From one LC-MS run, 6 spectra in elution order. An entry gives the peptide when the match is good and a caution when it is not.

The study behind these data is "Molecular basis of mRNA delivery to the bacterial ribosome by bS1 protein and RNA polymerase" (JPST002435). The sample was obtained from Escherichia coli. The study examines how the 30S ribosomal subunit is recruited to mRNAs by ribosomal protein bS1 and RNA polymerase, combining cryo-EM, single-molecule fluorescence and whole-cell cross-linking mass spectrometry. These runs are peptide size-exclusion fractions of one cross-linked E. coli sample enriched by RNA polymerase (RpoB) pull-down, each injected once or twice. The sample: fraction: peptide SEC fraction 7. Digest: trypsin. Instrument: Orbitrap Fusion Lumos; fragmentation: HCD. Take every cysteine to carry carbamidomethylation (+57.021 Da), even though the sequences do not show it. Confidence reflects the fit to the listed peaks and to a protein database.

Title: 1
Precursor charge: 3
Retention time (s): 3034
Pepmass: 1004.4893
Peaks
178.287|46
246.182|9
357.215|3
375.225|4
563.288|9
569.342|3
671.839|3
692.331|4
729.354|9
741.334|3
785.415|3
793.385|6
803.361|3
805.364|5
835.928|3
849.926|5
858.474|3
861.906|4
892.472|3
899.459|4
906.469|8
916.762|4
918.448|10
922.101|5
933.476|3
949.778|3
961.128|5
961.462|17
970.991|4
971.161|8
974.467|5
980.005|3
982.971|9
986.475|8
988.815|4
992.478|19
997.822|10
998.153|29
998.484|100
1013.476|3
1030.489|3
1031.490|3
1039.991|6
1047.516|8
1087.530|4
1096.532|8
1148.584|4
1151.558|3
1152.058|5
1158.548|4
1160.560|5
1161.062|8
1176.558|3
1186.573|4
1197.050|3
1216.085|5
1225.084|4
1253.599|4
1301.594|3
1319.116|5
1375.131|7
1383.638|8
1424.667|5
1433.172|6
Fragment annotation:
y2	246.182
y3	375.225
y5	563.288
y6	692.331
y8	933.476
y9	1047.516
y10	1176.558
y17 2+	1013.476
b5	569.342
b7	785.415
b8	899.459
b11	1186.573
b12 2+	671.839
b13 2+	741.334
b14 2+	805.364
b15 2+	861.906
b16 2+	918.448
b17 2+	982.971
b18 2+	1039.991
b19 2+	1096.532
b20 2+	1160.560
b21 2+	1225.084
b22 2+	1253.599
b23 2+	1319.116
b24 2+	1383.638
b25 2+	1433.172
y3-H2O	357.215
y7-NH3	803.361
y9-NH3	1030.489
y10-H2O	1158.548
b19-H2O 2+	1087.530
b20-H2O 2+	1151.558
b20-NH3 2+	1152.058
b21-H2O 2+	1216.085
b24-NH3 2+	1375.131
b25-NH3 2+	1424.667
prec-H2O 3+	998.484
y9-NH3 isotope	1031.490
b20 2+ isotope	1161.062
Candidates, best first: {"RAVIESENSAERDQLLENLQEGMEVK with an aluminium ion in place of three protons (+23.958 Da); the site is not settled": "90%"}

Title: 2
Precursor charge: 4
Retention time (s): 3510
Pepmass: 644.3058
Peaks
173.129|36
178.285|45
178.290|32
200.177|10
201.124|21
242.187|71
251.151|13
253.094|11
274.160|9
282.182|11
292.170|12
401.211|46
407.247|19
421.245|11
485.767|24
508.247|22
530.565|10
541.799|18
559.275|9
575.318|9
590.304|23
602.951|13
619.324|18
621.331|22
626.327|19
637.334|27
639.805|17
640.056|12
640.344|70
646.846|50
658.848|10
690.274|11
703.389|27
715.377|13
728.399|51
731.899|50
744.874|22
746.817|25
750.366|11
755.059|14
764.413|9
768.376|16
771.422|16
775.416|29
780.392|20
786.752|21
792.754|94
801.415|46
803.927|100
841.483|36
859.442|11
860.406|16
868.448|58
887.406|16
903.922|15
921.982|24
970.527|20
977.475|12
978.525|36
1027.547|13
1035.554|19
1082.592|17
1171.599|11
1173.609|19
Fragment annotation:
y5	575.318
y7	801.415
y7 2+	401.211
y10	1082.592
y10 2+	541.799
y14 2+	744.874
y15 2+	780.392
y16 2+	860.406
y17 2+	903.922
b2	251.151
b6	637.334
b7	768.376
b13 2+	690.274
b14 2+	746.817
b17 2+	887.406
b6-H2O	619.324
b7-H2O	750.366
prec-H2O 4+	639.805
prec-NH3 4+	640.056
PLA internal	282.182
Candidates, best first: {"IHLDASMSCAGDPIPLAPETVAER, carrying an aluminium ion in place of three protons (+23.958 Da) at an undetermined site": "40%", "none of these": "60%"}

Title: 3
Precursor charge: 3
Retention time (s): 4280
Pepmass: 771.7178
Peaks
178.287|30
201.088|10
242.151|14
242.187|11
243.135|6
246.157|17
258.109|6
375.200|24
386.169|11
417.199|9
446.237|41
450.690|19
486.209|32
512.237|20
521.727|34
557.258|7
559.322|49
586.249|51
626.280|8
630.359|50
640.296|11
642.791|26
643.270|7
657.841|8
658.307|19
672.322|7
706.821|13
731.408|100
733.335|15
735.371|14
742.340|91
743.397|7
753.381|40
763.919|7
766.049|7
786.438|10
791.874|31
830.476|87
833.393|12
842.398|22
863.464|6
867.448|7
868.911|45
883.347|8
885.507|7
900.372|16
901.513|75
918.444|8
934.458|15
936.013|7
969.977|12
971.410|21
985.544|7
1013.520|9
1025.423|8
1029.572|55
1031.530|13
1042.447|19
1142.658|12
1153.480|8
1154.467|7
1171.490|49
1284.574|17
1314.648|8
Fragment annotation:
y2	246.157
y3	375.200
y4	446.237
y5	559.322
y6	630.359
y7	731.408
y8	830.476
y9	901.513
y10	1029.572
y11	1142.658
b2	258.109
b3	386.169
b5	643.270
b7	900.372
b8	971.410
b9	1042.447
b10	1171.490
b11	1284.574
b7-NH3	883.347
b9-NH3	1025.423
b10-H2O	1153.480
b10-NH3	1154.467
prec-NH3 3+	766.049
EA internal	201.088
LQ internal	242.151
EL internal	243.135
Candidates, best first: {"QEQQEQEAAELQAVTAIAEGR[Methyl]": "60%", "QEQQEQEAAELQAVTAIAE[Methyl]GR": "30%"}
Too few site-determining ions to place the modification firmly.

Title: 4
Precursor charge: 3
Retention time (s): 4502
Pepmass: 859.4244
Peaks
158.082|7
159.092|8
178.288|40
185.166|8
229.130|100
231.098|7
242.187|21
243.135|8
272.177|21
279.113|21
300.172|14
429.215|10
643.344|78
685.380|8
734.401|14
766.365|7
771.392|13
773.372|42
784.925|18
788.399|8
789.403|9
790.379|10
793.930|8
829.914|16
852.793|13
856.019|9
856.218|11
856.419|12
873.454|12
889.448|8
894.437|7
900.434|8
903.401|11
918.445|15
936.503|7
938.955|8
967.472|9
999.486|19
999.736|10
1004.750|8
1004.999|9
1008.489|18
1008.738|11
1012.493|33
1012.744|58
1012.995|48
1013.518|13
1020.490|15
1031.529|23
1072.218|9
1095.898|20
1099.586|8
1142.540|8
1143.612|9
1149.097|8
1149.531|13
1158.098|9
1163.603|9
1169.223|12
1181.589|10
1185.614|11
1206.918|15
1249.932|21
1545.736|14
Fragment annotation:
y6	643.344
y7	790.379
y8	889.448
y9	1020.490
y10	1149.531
y14	1545.736
y14 2+	773.372
y15 2+	829.914
y16 2+	894.437
b8	789.403
b9	918.445
b10	1031.529
y2-H2O	242.187
b8-H2O	771.392
b9-H2O	900.434
b10-H2O	1013.518
Candidates, best first: {"TTDVTGTIELPE[Methyl]GVEMVM[Oxidation]PGDNIK": "35%", "none of these": "65%"}

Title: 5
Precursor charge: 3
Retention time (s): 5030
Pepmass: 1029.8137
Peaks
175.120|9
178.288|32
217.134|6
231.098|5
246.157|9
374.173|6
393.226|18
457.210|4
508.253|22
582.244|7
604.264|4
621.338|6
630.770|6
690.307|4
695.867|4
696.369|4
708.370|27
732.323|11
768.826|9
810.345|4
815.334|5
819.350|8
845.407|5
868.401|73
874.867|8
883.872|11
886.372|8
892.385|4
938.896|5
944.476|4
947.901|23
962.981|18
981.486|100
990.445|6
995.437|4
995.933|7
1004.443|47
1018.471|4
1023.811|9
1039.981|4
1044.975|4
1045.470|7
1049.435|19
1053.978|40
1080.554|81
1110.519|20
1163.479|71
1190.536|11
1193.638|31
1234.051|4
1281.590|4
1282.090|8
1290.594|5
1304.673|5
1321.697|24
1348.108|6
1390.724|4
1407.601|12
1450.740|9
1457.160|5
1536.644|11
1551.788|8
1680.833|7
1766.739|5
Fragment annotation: -
Candidates, best first: no confident match

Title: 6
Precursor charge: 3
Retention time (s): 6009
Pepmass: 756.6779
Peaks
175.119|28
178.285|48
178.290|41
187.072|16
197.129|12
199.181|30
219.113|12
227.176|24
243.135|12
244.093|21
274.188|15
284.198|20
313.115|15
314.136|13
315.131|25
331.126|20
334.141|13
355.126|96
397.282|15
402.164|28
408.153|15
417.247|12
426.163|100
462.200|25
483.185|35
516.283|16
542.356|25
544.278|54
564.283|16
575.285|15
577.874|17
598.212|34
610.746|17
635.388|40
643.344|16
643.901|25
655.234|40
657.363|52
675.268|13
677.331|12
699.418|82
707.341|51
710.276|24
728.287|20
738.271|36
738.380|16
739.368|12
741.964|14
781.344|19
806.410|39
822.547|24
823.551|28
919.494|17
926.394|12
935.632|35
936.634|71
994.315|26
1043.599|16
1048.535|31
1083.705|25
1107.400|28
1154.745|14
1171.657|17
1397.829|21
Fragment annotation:
y1	175.119
y2	274.188
y3	417.247
y4	564.283
y5	707.341
y6	806.410
y7	919.494
y8	1048.535
b8	994.315
b9	1107.400
y5-CH4SO	643.344
Candidates, best first: {"CDMVDDEELLELVE[Methyl]M[Oxidation]E[Methyl]VR": "40%", "none of these": "60%"}